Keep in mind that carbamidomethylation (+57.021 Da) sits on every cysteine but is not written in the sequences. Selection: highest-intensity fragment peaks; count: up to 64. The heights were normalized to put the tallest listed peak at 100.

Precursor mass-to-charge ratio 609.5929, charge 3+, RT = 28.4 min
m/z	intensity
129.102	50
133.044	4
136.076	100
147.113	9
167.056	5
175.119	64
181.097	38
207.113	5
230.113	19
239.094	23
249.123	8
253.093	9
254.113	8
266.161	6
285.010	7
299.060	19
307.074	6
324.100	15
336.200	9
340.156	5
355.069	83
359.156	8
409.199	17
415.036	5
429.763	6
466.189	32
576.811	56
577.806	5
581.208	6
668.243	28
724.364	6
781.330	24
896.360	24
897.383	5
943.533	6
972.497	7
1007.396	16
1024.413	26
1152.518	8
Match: YCVDHKQDISDMCR, high
PTMs: only the fixed ones
Chemical formula: C73H115N23O26S3
Monoisotopic mass: 1825.7546 Da
Intensity explained: 47%
Cleavages seen: 9 of 13
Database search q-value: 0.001
Protein's organism: Dreissena polymorpha
Annotation: immonium Y at 136.076; y1 at 175.119; y3 at 466.189; y5 at 668.243; y8 at 1024.413; y7 at 896.360; y6 at 781.330; y8-NH3 at 1007.396; b2 at 324.100; internal-DH at 253.093; y9 at 1152.518; internal-HK at 266.161; y4 at 581.208; immonium C(cam) at 133.044

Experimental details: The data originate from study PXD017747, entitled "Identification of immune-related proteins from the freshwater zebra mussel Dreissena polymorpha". The biological material was derived from Dreissena polymorpha. For digestion, trypsin was used. These spectra were measured on Q Exactive HF.